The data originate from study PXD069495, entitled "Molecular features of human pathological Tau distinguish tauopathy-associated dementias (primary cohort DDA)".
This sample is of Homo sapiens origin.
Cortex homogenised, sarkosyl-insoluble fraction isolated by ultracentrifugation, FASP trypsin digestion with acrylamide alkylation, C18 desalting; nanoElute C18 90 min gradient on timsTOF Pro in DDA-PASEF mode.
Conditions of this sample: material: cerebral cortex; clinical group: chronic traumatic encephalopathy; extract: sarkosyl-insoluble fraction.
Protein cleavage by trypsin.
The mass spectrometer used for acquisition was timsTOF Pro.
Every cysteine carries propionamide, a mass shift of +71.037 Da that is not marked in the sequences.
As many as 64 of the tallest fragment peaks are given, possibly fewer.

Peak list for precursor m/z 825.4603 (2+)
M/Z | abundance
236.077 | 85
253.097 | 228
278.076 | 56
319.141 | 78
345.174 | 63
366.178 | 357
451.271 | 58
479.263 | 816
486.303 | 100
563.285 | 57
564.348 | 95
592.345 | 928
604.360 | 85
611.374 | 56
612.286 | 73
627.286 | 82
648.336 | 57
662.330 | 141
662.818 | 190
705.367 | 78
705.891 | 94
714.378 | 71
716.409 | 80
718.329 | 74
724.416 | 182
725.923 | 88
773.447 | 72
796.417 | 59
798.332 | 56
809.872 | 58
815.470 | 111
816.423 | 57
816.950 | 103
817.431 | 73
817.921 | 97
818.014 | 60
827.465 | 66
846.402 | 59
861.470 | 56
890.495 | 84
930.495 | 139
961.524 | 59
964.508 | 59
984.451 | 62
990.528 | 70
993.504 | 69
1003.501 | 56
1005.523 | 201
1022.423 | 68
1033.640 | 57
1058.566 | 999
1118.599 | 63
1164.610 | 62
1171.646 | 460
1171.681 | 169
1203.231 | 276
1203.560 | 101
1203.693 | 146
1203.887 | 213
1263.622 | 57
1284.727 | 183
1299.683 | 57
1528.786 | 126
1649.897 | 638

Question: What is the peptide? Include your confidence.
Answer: DHILLPTSICPITR
Conf.: near certain, 99%

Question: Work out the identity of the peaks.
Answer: 486.303 is y4+, 961.524 is y8+, 1058.566 is y9+, 1171.646 is y10+, 1284.727 is y11+, 253.097 is b2+, 366.178 is b3+, 479.263 is b4+, 592.345 is b5+, 1164.610 is b10+, 564.348 is a5+, 816.950 is p-NH3++, 1649.897 is p+

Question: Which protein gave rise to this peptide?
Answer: Diacylglycerol kinase gamma (DGKG, P49619), residues 390 to 403.

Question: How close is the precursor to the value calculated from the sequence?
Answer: From the calculated m/z, 825.4558, an error of +5.4 ppm follows.

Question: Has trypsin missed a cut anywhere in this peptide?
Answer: Missed cleavages: none.

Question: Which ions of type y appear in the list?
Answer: y4, y8, y9, y10 and y11.